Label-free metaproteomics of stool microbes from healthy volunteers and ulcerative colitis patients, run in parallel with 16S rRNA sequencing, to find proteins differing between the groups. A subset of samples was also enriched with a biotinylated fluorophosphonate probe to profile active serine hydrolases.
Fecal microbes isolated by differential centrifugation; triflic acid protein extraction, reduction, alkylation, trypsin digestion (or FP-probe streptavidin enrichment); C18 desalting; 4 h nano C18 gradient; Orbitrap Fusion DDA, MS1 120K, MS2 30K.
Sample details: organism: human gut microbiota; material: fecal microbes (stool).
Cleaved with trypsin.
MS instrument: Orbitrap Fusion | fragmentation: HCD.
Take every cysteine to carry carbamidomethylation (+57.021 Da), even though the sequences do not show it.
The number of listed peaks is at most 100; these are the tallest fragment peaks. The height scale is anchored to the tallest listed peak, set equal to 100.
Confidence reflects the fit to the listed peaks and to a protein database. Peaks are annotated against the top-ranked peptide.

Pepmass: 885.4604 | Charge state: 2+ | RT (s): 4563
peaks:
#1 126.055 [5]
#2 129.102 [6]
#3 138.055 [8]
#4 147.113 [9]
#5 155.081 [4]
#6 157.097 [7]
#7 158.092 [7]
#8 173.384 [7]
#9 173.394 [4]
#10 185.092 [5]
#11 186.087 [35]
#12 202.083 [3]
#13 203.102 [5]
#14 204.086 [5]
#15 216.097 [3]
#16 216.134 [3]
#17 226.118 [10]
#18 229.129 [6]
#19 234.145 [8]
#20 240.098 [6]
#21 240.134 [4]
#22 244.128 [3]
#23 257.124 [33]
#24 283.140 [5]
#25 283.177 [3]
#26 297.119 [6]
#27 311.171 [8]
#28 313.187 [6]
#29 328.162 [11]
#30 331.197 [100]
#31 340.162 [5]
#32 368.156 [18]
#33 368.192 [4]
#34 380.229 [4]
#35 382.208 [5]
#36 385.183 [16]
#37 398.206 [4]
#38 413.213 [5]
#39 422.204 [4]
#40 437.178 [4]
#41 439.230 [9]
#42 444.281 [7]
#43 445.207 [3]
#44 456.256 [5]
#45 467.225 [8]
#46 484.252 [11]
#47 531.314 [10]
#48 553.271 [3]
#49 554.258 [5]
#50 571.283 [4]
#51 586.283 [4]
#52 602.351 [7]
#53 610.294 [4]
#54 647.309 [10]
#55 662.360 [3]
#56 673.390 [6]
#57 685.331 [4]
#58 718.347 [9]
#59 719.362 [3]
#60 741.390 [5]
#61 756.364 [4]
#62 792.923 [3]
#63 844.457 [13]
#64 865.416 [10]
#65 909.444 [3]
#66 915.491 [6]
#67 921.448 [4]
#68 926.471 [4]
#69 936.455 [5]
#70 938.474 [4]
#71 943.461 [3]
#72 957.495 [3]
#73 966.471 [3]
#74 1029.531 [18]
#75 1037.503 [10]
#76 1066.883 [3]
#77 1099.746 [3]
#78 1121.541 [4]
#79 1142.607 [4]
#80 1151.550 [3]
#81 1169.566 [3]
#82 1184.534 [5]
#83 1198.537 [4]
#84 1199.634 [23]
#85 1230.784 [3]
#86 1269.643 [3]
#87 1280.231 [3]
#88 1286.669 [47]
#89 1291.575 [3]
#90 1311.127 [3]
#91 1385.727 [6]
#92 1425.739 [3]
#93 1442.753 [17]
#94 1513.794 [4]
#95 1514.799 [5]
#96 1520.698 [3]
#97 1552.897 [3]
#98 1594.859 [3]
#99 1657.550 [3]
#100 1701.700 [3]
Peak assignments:
* 331.197 = y(3)
* 1286.669 = y(14)
* 186.087 = b(2)
* 257.124 = b(3)
* 1199.634 = y(13)
* 368.156 = b(5)-NH3
* 1029.531 = y(11)
* 1442.753 = y(16)
* 385.183 = b(5)
* 844.457 = y(9)
* 328.162 = b(4)
* 484.252 = b(6)
* 531.314 = y(5)
* 226.118 = int GVS-H2O
* 147.113 = y(1)
* 467.225 = b(6)-NH3
* 234.145 = y(2)
* 157.097 = int GV
* 158.092 = a(2)
* 444.281 = y(4)
* 602.351 = y(6)
* 915.491 = y(10)
* 229.129 = a(3)
* 1385.727 = y(15)
* 313.187 = y(3)-H2O
* 240.098 = b(3)-NH3
* 673.390 = y(7)
* 129.102 = y(1)-H2O
* 741.390 = b(9)
* 456.256 = a(6)
* 185.092 = int PS
* 554.258 = b(7)-NH3
* 1514.799 = y(17) iso1
* 571.283 = b(7)
* 1513.794 = y(17)
* 610.294 = b(8)-H2O
* 926.471 = b(11)
* 1142.607 = y(12)
* 1425.739 = y(16)-NH3
* 909.444 = b(11)-NH3
* 1269.643 = y(14)-NH3
* 244.128 = int GVS
* 792.923 = y(18)^2
* 1151.550 = b(14)-NH3
* 216.134 = y(2)-H2O
* 553.271 = b(7)-H2O
* 966.471 = b(12)-NH3
Proposed sequence: NAAAGVSGLNAGNAASIPSK, probability 99%
Modifications: none
Monoisotopic mass: 1768.9068 Da
Error: -0.3 ppm
Bond coverage: 17 of 19
Neutral mass: 1768.906 Da